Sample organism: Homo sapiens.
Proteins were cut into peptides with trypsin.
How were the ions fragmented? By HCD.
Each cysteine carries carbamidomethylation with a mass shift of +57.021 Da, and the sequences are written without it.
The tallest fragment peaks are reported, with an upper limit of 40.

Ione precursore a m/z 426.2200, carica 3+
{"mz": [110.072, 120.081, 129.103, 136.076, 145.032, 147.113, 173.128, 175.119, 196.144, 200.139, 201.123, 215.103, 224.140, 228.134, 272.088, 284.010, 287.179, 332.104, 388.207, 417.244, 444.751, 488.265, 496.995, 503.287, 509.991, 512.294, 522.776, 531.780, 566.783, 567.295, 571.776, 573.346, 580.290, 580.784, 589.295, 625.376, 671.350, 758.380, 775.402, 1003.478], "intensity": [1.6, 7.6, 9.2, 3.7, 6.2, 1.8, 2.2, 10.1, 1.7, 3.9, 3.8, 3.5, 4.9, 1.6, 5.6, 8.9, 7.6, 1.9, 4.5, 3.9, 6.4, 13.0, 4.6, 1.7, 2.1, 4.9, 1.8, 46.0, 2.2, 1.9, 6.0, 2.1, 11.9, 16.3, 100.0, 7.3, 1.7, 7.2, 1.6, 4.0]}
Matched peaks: y1 +R (175.119), y4 +ELR (573.346), y4++ (287.179), y6 +SD (775.402), y6++ (388.207), y7++ +L (444.751), y8++ +S (488.265), y9++ +S (531.780), y10++ +N(+0.98) (589.295), b2 +VN(+0.98) (215.103), y5-NH3 (671.350), y6-NH3 (758.380), y9-H2O++ (522.776), y10-H2O++ (580.290), y10-NH3++ (580.784), int. SL-CO (173.128), int. SL (201.123)
Putative peptide: VN(+0.98)SSLSDELRR
ID confidence: confident, 99%
PTMs: deamidation on N2; Elemental formula: C51H89N17O21; Calculated monoisotopic mass: 1275.6419 Da; Error: -2.9 ppm; Matched intensity: 71%; Protein's organism: Homo sapiens; Neutral mass: 1275.638 Da; Residues the ladder does not order: S6-D7, E8-R10